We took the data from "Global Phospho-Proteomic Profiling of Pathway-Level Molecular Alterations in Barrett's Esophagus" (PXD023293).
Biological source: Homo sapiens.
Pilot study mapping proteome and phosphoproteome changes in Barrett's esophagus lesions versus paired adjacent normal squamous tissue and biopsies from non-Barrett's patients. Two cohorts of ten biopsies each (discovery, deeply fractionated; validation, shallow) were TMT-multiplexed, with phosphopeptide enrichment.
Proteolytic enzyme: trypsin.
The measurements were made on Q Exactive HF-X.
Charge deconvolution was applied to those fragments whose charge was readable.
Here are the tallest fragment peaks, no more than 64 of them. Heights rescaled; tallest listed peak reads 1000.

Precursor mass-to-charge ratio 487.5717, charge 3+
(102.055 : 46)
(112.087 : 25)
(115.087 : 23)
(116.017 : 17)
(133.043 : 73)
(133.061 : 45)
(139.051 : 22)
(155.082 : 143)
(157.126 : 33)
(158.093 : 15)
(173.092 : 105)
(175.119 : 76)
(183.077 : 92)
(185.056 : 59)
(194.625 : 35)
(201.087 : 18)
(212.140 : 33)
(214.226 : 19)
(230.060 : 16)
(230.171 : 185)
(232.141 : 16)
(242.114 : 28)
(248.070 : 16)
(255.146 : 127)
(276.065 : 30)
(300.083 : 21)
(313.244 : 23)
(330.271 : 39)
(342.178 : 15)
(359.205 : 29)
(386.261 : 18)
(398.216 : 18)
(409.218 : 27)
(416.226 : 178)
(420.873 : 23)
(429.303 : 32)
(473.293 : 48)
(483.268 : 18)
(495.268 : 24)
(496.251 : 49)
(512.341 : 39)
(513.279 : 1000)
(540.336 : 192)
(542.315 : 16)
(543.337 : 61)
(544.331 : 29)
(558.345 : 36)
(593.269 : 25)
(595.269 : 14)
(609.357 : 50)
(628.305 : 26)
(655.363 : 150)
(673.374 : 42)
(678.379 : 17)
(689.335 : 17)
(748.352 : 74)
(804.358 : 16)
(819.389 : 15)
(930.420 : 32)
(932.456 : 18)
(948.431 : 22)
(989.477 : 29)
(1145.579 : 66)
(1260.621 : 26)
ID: EAK(+229.16)DC(+57.02)DPGSPR
Confidence in the match: secure, 99%
PTMs: a TMT 6/10/11-plex tag on K3 and carbamidomethylation on C5 | Molecular formula: C56[13C]4H98N17[15N]O22S | Theoretical neutral mass: 1459.6928 Da | Share of listed intensity explained: 78% | Cleavages seen: 9 of 10 | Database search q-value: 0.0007 | Taxon: Homo sapiens | Precursor neutral mass: 1459.693 Da | Order not fixed by the main ion series: E1-A2
Peak identities:
(102.055 : 46) a_1
(112.087 : 25) R-NH3 immonium
(115.087 : 23) n/a
(116.017 : 17) n/a
(133.043 : 73) C(cam) immonium
(133.061 : 45) n/a
(139.051 : 22) n/a
(155.082 : 143) int PG
(157.126 : 33) n/a
(158.093 : 15) y_1-NH3
(173.092 : 105) a_2
(175.119 : 76) y_1
(183.077 : 92) b_2-H2O
(185.056 : 59) n/a
(194.625 : 35) n/a
(201.087 : 18) b_2
(212.140 : 33) n/a
(214.226 : 19) n/a
(230.060 : 16) n/a
(230.171 : 185) intact tag
(232.141 : 16) n/a
(242.114 : 28) int PGS
(248.070 : 16) int DC(+57.02)-CO
(255.146 : 127) y_2-NH3
(276.065 : 30) int DC(+57.02)
(300.083 : 21) n/a
(313.244 : 23) n/a
(330.271 : 39) n/a
(342.178 : 15) y_3-NH3
(359.205 : 29) y_3
(386.261 : 18) n/a
(398.216 : 18) y_4-H2O
(409.218 : 27) n/a
(416.226 : 178) y_4
(420.873 : 23) n/a
(429.303 : 32) int AK(+229.16)
(473.293 : 48) int K(+229.16)D
(483.268 : 18) n/a
(495.268 : 24) y_5-H2O
(496.251 : 49) y_5-NH3
(512.341 : 39) n/a
(513.279 : 1000) y_5
(540.336 : 192) b_3-H2O
(542.315 : 16) n/a
(543.337 : 61) n/a
(544.331 : 29) int AK(+229.16)D
(558.345 : 36) b_3
(593.269 : 25) n/a
(595.269 : 14) b_9^2
(609.357 : 50) n/a
(628.305 : 26) y_6
(655.363 : 150) b_4-H2O
(673.374 : 42) b_4
(678.379 : 17) n/a
(689.335 : 17) n/a
(748.352 : 74) int K(+229.16)DC(+57.02)D
(804.358 : 16) n/a
(819.389 : 15) n/a
(930.420 : 32) b_6-H2O
(932.456 : 18) n/a
(948.431 : 22) b_6
(989.477 : 29) n/a
(1145.579 : 66) n/a
(1260.621 : 26) y_9